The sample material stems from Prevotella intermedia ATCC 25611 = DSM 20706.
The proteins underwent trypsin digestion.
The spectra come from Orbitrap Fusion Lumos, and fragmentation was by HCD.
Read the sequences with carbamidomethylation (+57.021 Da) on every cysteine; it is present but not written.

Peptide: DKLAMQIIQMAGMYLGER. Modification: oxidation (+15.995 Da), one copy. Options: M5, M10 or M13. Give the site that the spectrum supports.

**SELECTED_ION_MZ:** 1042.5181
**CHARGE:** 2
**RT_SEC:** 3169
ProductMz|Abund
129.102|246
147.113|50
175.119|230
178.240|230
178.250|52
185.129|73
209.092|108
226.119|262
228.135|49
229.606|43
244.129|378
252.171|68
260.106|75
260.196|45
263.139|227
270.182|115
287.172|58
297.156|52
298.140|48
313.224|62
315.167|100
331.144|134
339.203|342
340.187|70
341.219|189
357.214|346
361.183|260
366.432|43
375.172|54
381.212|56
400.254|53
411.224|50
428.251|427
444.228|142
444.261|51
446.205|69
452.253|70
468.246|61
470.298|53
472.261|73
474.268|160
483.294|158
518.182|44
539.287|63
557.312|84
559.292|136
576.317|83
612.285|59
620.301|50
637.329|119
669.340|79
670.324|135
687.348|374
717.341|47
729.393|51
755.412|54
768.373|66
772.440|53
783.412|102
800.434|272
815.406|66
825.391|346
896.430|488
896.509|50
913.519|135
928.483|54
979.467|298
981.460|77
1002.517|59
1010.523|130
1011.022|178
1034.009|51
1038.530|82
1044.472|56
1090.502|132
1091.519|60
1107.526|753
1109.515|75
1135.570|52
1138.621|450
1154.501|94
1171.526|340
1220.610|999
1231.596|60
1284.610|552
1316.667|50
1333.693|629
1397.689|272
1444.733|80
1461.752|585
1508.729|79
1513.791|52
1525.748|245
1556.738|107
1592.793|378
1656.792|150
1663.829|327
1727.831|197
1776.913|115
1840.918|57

The ion evidence from y6 at 768.373, y7 at 825.391 and y8 at 896.430 matches a modified M10 and not a modification on M13. Placement on M10 fits b6 at 687.348, y10 at 1171.526 and y11 at 1284.610; placement on M5 does not. It is on M10, making the peptide DKLAMQIIQM(+15.99)AGMYLGER.

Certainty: 99%
Interpreted peaks:
- 175.119: y1
- 361.183: y3
- 474.268: y4
- 637.329: y5
- 768.373: y6
- 825.391: y7
- 896.430: y8
- 1171.526: y10
- 1284.610: y11
- 1397.689: y12
- 1525.748: y13
- 1656.792: y14
- 1727.831: y15
- 1840.918: y16
- 244.129: b2
- 357.214: b3
- 428.251: b4
- 559.292: b5
- 687.348: b6
- 800.434: b7
- 913.519: b8
- 1316.667: b12
- 620.301: y5-NH3
- 979.467: y9-CH4SO
- 1107.526: y10-CH4SO
- 1154.501: y10-NH3
- 1220.610: y11-CH4SO
- 1333.693: y12-CH4SO
- 1461.752: y13-CH4SO
- 1508.729: y13-NH3
- 1592.793: y14-CH4SO
- 1663.829: y15-CH4SO
- 1776.913: y16-CH4SO
- 226.119: b2-H2O
- 339.203: b3-H2O
- 340.187: b3-NH3
- 411.224: b4-NH3
- 669.340: b6-H2O
- 670.324: b6-NH3
- 783.412: b7-NH3
- 400.254: a4
- 772.440: a7
- 1010.523: parent-CH4SO++
- 1034.009: parent-NH3++
- 185.129: internal-LA
- 260.106: internal-MQ
- 313.224: internal-KLA
- 331.144: internal-AMQ
- 444.228: internal-LAMQ
- 483.294: internal-QIIQ
- 1011.022: parent-CH4SO++ isotope